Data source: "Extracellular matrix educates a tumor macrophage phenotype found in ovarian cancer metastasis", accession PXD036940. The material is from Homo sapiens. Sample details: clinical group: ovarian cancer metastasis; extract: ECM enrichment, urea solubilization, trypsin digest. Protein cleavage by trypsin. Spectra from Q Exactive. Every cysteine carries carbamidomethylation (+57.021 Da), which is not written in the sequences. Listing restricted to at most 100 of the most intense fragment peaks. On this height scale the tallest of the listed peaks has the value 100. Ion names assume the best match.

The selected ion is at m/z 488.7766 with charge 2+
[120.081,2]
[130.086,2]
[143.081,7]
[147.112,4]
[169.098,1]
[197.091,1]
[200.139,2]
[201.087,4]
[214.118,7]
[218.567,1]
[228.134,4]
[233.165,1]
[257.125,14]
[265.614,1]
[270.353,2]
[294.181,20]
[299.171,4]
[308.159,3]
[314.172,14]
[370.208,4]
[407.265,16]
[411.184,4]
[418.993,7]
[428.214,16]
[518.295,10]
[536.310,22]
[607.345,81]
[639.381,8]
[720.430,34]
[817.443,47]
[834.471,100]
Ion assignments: imm(F) at 120.081, y1-NH3 at 130.086, b1 at 143.081, y1 at 147.112, internal-NL-CO at 200.139, internal-AE at 201.087, internal-NL at 228.134, b2 at 257.125, y2 at 294.181, internal-NLA at 299.171, internal-LAE at 314.172, b3 at 370.208, y3 at 407.265, internal-NLAE at 428.214, y4-H2O at 518.295, y4 at 536.310, y5 at 607.345, y6 at 720.430, y7-NH3 at 817.443, y7 at 834.471
Peptide: (+43.01)-VNLAELFK
Chance of being right: 85%
Also possible: none
Formula: C45H73N11O13 | Calculated monoisotopic mass: 975.5389 Da | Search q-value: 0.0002 | Organism: Homo sapiens | Observed mass: 975.539 Da